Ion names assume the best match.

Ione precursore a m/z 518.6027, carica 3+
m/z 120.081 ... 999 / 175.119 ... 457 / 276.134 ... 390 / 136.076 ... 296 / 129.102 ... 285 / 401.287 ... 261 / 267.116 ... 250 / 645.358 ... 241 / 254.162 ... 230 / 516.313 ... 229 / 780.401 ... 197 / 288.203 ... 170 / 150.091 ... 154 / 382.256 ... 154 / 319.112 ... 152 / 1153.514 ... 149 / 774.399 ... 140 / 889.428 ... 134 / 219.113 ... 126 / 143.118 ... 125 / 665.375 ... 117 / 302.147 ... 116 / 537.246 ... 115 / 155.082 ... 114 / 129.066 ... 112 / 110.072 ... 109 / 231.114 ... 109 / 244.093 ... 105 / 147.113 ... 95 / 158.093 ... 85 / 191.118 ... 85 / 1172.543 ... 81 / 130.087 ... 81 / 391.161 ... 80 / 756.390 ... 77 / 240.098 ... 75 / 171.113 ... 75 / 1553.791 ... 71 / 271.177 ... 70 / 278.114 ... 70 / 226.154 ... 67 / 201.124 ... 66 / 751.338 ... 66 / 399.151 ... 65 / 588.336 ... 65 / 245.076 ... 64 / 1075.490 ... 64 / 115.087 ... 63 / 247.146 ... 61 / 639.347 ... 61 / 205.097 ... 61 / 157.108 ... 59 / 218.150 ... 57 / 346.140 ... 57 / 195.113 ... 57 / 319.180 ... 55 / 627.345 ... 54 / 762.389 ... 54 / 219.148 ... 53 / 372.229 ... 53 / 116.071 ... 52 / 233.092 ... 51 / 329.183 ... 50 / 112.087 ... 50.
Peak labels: {"175.12": "y1", "288.20": "y2", "401.29": "y3", "516.31": "y4", "645.36": "y5", "774.40": "y6", "889.43": "y7", "1075.49": "y9", "1172.54": "y10", "254.16": "b2", "382.26": "b3", "665.38": "b6", "780.40": "b7", "1153.51": "b10", "157.11": "y1-H2O", "158.09": "y1-NH3", "271.18": "y2-NH3", "627.35": "y5-H2O", "756.39": "y6-H2O", "762.39": "b7-H2O", "1553.79": "prec", "399.15": "int(PGED)", "112.09": "imm. R-NH3"}
Matches:
* RPKPGEDEEDILR (confidence 99%)
Molecular formula: C65H108N20O24 | Precursor error: +1.1 ppm | Matched intensity: 38% | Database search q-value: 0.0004 | Observed mass: 1552.786 Da

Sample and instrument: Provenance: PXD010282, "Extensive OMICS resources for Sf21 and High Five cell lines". The study's record names Spodoptera frugiperda and Trichoplusia ni. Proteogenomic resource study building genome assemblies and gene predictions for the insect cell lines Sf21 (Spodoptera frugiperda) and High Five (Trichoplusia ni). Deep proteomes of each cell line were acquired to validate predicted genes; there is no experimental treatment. Conditions of this sample: strain: Sf21; material: cells; extract: tryptic peptides, high pH reversed-phase prefractionated; method: MaxQuant Andromeda peak list, HCD FTMS. Enzyme used for proteolysis: trypsin. The software merged each recognised isotope cluster into one peak at charge 1.